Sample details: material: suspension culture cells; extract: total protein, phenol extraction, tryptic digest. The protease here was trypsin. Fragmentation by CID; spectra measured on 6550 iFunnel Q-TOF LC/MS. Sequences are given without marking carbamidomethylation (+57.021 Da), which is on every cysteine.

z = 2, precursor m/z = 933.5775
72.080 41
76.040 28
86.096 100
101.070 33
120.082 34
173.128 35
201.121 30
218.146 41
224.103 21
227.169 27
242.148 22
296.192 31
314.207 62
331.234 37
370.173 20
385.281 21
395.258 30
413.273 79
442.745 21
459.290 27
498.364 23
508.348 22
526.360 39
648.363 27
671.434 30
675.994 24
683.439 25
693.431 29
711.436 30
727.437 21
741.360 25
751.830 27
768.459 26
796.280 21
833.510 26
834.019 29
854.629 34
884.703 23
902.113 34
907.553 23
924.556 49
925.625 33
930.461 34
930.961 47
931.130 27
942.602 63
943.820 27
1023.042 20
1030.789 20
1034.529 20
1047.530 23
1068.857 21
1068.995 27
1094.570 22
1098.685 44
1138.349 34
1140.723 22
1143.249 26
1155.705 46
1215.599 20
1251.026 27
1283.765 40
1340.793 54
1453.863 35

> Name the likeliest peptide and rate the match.
SILVLGGAGGVGTLVIQLAK [very high]

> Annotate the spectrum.
ion	m/z
imm(V)	72.080
imm(L/I)	86.096
imm(Q)	101.070
a2	173.128
b2	201.121
y2	218.146
internal-IQ	242.148
b3-H2O	296.192
b3	314.207
y3	331.234
a4	385.281
b4-H2O	395.258
b4	413.273
y4	459.290
a5	498.364
b5-H2O	508.348
b5	526.360
y6	671.434
a8	683.439
b8-H2O	693.431
b8	711.436
y16++	727.437
b9	768.459
y18++	833.510
y18++ M+1	834.019
b11	924.556
y9	942.602
y11	1098.685
y12	1155.705
y14	1283.765
y15	1340.793
y16	1453.863

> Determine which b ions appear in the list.
b2, b3, b4, b5, b8, b9 and b11.

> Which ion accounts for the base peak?
Peak m/z 86.096 -> imm(L/I): the immonium ion of leucine or isoleucine.